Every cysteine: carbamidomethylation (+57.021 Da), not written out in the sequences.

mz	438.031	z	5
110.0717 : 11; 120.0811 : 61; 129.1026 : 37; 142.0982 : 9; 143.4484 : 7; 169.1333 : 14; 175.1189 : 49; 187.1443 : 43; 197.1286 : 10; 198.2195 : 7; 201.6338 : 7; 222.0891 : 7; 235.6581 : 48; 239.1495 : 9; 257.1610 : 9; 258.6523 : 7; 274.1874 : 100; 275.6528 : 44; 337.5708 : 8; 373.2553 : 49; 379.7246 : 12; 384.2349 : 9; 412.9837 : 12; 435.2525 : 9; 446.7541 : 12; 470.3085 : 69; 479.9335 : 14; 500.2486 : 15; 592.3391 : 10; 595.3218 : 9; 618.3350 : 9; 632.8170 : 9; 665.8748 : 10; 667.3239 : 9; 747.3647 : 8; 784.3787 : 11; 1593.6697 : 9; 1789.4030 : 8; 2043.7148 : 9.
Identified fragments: none made
Assignment: unassigned

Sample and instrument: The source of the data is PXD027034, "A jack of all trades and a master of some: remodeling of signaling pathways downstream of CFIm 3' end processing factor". The sample is from Homo sapiens. Sample details: material: cultured cells (cell line). Tandem mass spectra were obtained on Q Exactive HF.